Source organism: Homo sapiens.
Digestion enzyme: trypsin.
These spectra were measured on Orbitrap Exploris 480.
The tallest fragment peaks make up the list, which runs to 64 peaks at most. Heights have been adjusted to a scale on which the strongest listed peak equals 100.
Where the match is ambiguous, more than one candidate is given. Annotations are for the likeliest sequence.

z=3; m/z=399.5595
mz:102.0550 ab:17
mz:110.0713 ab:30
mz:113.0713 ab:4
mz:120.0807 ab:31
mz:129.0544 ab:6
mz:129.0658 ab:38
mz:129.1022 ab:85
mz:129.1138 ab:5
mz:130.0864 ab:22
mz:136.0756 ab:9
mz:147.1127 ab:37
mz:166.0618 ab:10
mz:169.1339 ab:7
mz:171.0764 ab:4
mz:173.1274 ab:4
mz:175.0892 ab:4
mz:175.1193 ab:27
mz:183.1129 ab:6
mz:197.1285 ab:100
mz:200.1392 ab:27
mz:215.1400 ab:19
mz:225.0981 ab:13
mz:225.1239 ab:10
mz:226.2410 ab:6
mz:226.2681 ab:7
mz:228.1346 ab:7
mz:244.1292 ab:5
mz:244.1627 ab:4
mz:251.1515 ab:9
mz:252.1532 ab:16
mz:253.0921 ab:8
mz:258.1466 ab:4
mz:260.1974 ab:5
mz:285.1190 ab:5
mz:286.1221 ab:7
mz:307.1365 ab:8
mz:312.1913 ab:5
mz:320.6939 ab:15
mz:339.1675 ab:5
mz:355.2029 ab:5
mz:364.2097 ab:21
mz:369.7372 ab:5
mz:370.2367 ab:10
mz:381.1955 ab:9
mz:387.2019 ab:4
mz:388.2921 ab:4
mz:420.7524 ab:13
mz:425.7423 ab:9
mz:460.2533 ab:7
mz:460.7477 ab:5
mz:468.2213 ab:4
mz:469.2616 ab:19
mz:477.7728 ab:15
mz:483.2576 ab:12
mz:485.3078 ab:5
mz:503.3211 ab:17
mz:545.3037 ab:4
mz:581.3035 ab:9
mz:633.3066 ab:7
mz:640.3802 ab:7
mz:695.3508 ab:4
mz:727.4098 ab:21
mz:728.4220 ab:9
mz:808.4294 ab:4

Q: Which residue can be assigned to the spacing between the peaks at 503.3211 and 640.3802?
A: The spacing comes out at 137.0591. That corresponds to histidine (H), residue mass 137.0589.

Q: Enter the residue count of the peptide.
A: The peptide has 10 residues.

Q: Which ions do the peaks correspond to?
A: 147.1127 (y1 +K); 260.1974 (y2 +I); 388.2921 (y3 +K); 503.3211 (y4 +N[Deamidated]); 640.3802 (y5 +H); 320.6939 (y5²⁺); 727.4098 (y6 +S); 364.2097 (y6²⁺); 420.7524 (y7²⁺ +L); 477.7728 (y8²⁺ +N); 129.1022 (y1-H2O); 130.0864 (y1-NH3); 485.3078 (y4-H2O); 355.2029 (y6-H2O²⁺); 469.2616 (y8-NH3²⁺); 225.1239 (b2-H2O); 339.1675 (b3-H2O); 102.0550 (a1); 215.1400 (a2); 468.2213 (internal SHN[Deamidated]K); 110.0713 (imm. H)

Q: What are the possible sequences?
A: EINLSHN[Deamidated]KIK [secure]

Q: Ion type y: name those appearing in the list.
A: y1, y2, y3, y4, y5, y6, y7 and y8.

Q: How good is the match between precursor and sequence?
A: The mass error is +0.5 ppm, as the calculated m/z is 399.5593.

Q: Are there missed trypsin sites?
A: Cleavage was missed after K8, for a total of 1.

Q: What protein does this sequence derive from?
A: Osteomodulin (OMD, Q99983), residues 119 to 128.